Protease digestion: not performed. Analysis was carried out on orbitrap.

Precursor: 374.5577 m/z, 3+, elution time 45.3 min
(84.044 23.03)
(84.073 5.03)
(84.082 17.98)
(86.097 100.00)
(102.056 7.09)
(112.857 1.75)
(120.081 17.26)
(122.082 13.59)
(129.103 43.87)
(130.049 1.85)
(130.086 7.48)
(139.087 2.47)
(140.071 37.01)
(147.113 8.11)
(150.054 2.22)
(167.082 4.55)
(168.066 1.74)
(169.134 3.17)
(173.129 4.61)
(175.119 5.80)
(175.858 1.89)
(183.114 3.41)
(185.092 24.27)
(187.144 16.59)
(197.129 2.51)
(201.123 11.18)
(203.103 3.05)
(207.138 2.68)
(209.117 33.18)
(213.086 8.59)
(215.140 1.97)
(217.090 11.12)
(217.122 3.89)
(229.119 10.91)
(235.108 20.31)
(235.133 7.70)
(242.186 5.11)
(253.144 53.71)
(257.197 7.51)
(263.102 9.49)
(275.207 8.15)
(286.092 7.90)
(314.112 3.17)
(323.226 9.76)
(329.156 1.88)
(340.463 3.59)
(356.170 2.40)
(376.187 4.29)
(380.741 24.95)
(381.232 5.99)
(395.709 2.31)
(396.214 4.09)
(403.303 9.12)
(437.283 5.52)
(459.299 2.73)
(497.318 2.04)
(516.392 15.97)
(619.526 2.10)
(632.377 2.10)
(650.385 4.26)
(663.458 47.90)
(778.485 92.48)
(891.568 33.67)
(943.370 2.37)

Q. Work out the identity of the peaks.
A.
| m/z | ion |
|---|---|
| 147.113 | y1 +K |
| 275.207 | y2 +K |
| 403.303 | y3 +K |
| 516.392 | y4 +L |
| 663.458 | y5 +F |
| 778.485 | y6 +D |
| 891.568 | y7 +I |
| 129.103 | y1-H2O |
| 130.086 | y1-NH3 |
| 257.197 | y2-H2O |
| 380.741 | y6-H2O^2 |
| 381.232 | y6-NH3^2 |
| 437.283 | y7-H2O^2 |
| 213.086 | b2-H2O |
| 102.056 | a1 |
| 203.103 | a2 |
| 187.144 | int(TI-CO) |
| 197.129 | int(TI-H2O) |
| 201.123 | int(ID-CO) |
| 215.140 | int(TI) |
| 229.119 | int(ID) |
| 235.108 | int(DF-CO) |
| 242.186 | int(LK) |
| 263.102 | int(DF) |
| 376.187 | int(IDF) |
| 84.044 | immonium E-H2O |
| 84.082 | immonium K-NH3 |
| 86.097 | immonium L/I |
| 120.081 | immonium F |

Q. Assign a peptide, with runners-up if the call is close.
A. ETIDFLKKK
Match confidence: 99%
Alternatives: none close

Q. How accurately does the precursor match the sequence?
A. Theory gives m/z 374.5570; the error is then +1.8 ppm.